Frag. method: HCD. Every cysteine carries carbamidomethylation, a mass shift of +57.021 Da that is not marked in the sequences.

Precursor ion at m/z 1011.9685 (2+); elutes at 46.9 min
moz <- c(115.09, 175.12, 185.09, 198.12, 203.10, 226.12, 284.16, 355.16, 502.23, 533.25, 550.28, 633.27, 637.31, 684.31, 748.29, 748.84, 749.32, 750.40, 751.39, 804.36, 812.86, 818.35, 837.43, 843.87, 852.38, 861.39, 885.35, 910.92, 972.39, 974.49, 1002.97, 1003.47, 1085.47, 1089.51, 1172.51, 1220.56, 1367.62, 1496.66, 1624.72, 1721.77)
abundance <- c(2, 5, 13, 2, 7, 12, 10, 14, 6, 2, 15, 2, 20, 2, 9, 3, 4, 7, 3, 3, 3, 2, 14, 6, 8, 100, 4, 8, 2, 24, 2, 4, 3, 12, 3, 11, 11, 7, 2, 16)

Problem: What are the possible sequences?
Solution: TTVPQEFMDHSISPFMR (confident)

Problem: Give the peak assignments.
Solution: y(1) at 175.12, b(2)-H2O at 185.09, internal-PQ-CO at 198.12, b(2) at 203.10, internal-PQ at 226.12, b(3)-H2O at 284.16, internal-PQE at 355.16, internal-PQEF at 502.23, y(4)-NH3 at 533.25, y(4) at 550.28, internal-PQEFM at 633.27, y(5) at 637.31, y(11)²⁺ at 684.31, internal-PQEFMD at 748.29, y(12)²⁺ at 748.84, y(6) at 750.40, y(13)-NH3²⁺ at 804.36, y(13)²⁺ at 812.86, y(7) at 837.43, y(14)-H2O²⁺ at 852.38, y(14)²⁺ at 861.39, y(15)²⁺ at 910.92, y(8) at 974.49, precursor-H2O²⁺ at 1002.97, precursor-NH3²⁺ at 1003.47, y(9) at 1089.51, y(10) at 1220.56, y(11) at 1367.62, y(12) at 1496.66, y(13) at 1624.72, y(14) at 1721.77

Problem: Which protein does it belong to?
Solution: Sulfotransferase 1A1 (SULT1A1, P50225), residues 241 to 257.

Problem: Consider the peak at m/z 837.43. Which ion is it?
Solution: What appears at m/z 837.43 is y(7), namely the last 7 residues (SISPFMR), charge 1+.